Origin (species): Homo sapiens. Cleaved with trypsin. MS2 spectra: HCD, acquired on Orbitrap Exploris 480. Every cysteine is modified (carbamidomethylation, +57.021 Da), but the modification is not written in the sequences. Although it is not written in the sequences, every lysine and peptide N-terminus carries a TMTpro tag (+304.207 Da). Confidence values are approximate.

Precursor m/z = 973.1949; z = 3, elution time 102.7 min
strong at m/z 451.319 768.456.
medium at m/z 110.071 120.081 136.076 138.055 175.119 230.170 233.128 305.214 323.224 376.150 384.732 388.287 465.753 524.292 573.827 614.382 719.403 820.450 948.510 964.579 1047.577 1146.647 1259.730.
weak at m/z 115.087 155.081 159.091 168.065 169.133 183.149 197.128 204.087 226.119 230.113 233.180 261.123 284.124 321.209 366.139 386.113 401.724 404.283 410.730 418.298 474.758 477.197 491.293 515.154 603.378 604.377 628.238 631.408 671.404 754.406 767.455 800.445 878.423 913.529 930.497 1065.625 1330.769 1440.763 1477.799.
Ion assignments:
768.456  y4
451.319  y1
948.510  b5
1047.577  b6
1146.647  b7
964.579  y6
719.403  b3
136.076  Y immonium
305.214  whole tag
376.150  int PYD
614.382  y2
1259.730  b8
384.732  y4(2+)
233.128  int PY-CO
820.450  b4
1330.769  b9
477.197  int PYDT
671.404  y3
169.133  int PV-CO
604.377  b2
1440.763  y10
159.091  W immonium
155.081  int PG
1065.625  y7
1477.799  b10
491.293  b1
930.497  b5-H2O
230.113  int TQ
197.128  int PV
261.123  int PY
Ranked matches:
1) WLDTQVVLAM[Oxidation]PYDTPVPGYK: very high, 99%
Modified residues: oxidation on M10; Theoretical neutral mass: 2916.5592 Da; Explained intensity: 59%; Bonds covered: 16 of 19; Protein: Glycogen phosphorylase, brain form (PYGB, P11216); Residues: 216-235; Species: Homo sapiens; Precursor neutral mass: 2916.563 Da; Order not fixed by the main ion series: P11-D13, P15-V16